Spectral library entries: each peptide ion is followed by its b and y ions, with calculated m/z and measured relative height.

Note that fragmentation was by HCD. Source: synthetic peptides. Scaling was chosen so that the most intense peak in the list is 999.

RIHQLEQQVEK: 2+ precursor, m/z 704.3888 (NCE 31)
(147.1128 200) "y1"; (276.1554 466) "y2"; (407.2514 133) "b3"; (453.2512 200) "b7^2"; (503.2824 133) "y4"; (517.2805 999) "b8^2"
(566.8147 133) "b9^2"; (631.3409 533) "y5"; (777.4366 333) "b6"; (905.4952 133) "b7"; (1033.5537 200) "b8"; (1132.6222 133) "b9"
(1261.6648 200) "b10"

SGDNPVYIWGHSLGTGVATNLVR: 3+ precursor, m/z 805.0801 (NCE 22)
(145.0608 14) "b2"; (175.1190 86) "y1"; (260.0877 114) "b3"; (274.1874 29) "y2"; (374.1306 300) "b4"; (471.1834 29) "b5"
(501.3144 29) "y4"; (570.2518 128) "b6"; (602.3621 157) "y5"; (657.2991 43) "b12^2"; (662.8702 29) "y13^2"; (673.3992 357) "y6"
(691.3810 214) "y14^2"; (713.8411 143) "b13^2"; (733.3151 71) "b7"; (742.3519 86) "b14^2"; (772.4676 143) "y7"; (784.4206 571) "y15^2"
(792.8757 185) "b15^2"; (821.3864 128) "b16^2"; (840.9626 357) "y16^2"; (846.3992 157) "b8"; (870.9207 185) "b17^2"; (906.4392 114) "b18^2"
(922.4943 485) "y17^2"; (930.5367 71) "y9"; (972.0285 157) "y18^2"; (987.5582 285) "y10"; (1020.5549 999) "y19^2"; (1032.4785 29) "b9"
(1077.5764 157) "y20^2"; (1135.0898 29) "y21^2"; (1187.6743 29) "y12"

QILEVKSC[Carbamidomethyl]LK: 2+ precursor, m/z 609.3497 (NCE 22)
(147.1128 190) "y1"; (242.1499 809) "b2"; (260.1969 50) "y2"; (355.2340 200) "b3"; (367.7151 50) "y6^2"; (420.2275 60) "y3"
(432.2364 50) "y7^2"; (484.2766 180) "b4"; (488.7784 589) "y8^2"; (507.2596 430) "y4"; (536.2970 90) "b9^2"; (545.3204 200) "y9^2"
(583.3450 180) "b5"; (635.3545 400) "y5"; (711.4399 60) "b6"; (734.4229 380) "y6"; (863.4655 410) "y7"; (976.5496 999) "y8"
(1071.5867 70) "b9"

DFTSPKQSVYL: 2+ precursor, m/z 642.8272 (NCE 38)
(132.1019 370) "y1"; (263.1026 450) "b2"; (295.1652 999) "y2"; (364.1503 140) "b3"; (417.7396 20) "y7^2"; (451.1823 50) "b4"
(481.2657 20) "y4"; (609.3243 70) "y5"; (676.3301 60) "b6"; (804.3887 220) "b7"; (834.4720 60) "y7"; (891.4207 300) "b8"
(990.4891 80) "b9"

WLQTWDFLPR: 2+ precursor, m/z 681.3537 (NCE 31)
(175.1190 110) "y1"; (272.1717 999) "y2"; (300.1707 200) "b2"; (385.2558 120) "y3"; (428.2292 70) "b3"; (529.2769 20) "b4"
(532.3242 390) "y4"; (647.3511 300) "y5"; (833.4304 370) "y6"; (934.4781 639) "y7"; (1062.5367 719) "y8"; (1175.6207 190) "y9"

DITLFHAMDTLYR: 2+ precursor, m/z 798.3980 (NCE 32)
(175.1190 130) "y1"; (229.1183 290) "b2"; (330.1660 559) "b3"; (338.1823 40) "y2"; (443.2500 140) "b4"; (451.2664 30) "y3"
(503.7424 509) "y8^2"; (552.3140 380) "y4"; (577.2766 220) "y9^2"; (590.3184 50) "b5"; (633.8186 120) "y10^2"; (667.3409 110) "y5"
(684.3425 250) "y11^2"; (727.3774 100) "b6"; (740.8845 60) "y12^2"; (798.3815 999) "y6"; (869.4186 749) "y7"; (929.4550 20) "b8"
(1006.4775 819) "y8"; (1044.4819 50) "b9"; (1145.5295 10) "b10"; (1153.5459 539) "y9"; (1266.6300 120) "y10"; (1367.6776 90) "y11"